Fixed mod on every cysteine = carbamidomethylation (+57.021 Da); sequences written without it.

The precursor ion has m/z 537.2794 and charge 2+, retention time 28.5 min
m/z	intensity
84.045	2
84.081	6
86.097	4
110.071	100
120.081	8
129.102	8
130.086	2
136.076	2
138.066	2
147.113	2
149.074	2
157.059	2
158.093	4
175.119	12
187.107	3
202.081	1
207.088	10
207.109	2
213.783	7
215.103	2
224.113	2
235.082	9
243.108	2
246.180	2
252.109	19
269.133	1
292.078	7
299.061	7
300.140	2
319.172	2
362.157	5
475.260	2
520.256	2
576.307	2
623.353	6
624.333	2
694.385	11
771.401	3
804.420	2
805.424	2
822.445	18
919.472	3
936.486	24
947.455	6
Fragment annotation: y1 (175.119), y5 (623.353), y6 (694.385), y7 (822.445), y8 (936.486), b2 (252.109), y1-NH3 (158.093), y7-NH3 (805.424), b2-NH3 (235.082), b3-H2O (362.157), a2 (224.113), int NQ (243.108), Q-NH3 immonium (84.045), L/I immonium (86.097), H immonium (110.071), F immonium (120.081)
Sequence: HNQASFTLR, 99%
Molecular formula: C46H72N16O14
Theoretical neutral mass: 1072.5414 Da
Intensity explained: 71%
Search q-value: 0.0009
Protein: Transglutaminase-like domain-containing protein (DPMN_165243, A0A9D4EVQ6)
Protein's organism: Dreissena polymorpha

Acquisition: The sample analysed here came from Dreissena polymorpha. Digestion protease: trypsin. The spectra were recorded on Q Exactive HF.